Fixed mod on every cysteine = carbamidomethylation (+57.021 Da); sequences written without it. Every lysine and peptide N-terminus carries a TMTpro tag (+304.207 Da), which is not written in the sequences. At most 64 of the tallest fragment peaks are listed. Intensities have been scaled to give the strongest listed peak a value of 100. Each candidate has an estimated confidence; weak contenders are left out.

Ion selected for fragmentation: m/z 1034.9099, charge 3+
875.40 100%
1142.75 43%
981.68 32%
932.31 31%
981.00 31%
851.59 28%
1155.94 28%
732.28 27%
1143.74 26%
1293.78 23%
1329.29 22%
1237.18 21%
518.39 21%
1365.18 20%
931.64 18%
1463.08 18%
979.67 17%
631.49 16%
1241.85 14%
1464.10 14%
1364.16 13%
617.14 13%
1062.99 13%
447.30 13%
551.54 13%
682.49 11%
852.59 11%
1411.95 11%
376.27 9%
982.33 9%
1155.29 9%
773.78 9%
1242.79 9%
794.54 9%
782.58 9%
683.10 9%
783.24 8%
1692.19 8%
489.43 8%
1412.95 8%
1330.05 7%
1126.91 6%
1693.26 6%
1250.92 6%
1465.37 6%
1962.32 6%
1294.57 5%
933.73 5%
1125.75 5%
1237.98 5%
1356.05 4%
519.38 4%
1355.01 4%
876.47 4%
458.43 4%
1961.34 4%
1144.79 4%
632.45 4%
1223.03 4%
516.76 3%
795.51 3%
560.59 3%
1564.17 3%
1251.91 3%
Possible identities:
- ALPFSLVSMLVTQGLVYQGYLAANSR, probability 0.99
Modifications: only the fixed ones | Precursor error: +5.5 ppm | Share of listed intensity explained: 63% | Bond coverage: 17 of 25 | Protein match: OCIA domain-containing protein 2 (OCIAD2, Q56VL3) | Protein's organism: Homo sapiens | Precursor neutral mass: 3101.708 Da | Residues whose order the peaks leave open: A1-L2, P3-L6, V7-S8, L10-V11, N24-R26
Peak labels: 376.27 is y3, 447.30 is y4, 489.43 is b2, 518.39 is y5, 519.38 is y5 M+1, 560.59 is b8^2, 631.49 is y6, 632.45 is y6 M+1, 732.28 is b11^2, 782.58 is b12^2, 794.54 is y7, 795.51 is y7 M+1, 851.59 is y8, 852.59 is y8 M+1, 875.40 is b14^2, 931.64 is b15^2, 933.73 is b6, 979.67 is y9, 981.00 is b16^2, 1062.99 is b17^2, 1125.75 is y10-NH3, 1126.91 is b18^2, 1142.75 is y10, 1143.74 is y10 M+1, 1155.29 is b19^2, 1241.85 is y11, 1242.79 is y11 M+1, 1250.92 is b9, 1251.91 is b9 M+1, 1355.01 is y12, 1411.95 is y13, 1412.95 is y13 M+1, 1463.08 is b11, 1464.10 is b11 M+1, 1564.17 is b12, 1692.19 is b13, 1693.26 is b13 M+1, 1961.34 is b16

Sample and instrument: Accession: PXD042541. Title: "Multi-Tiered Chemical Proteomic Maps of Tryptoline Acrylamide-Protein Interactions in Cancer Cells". Sample: Homo sapiens. Conditions of this sample: strain: Ramos; material: cells. Proteins were digested with trypsin. Fragmentation by CID. Fragment masses are of low resolution, good to about 0.5 m/z.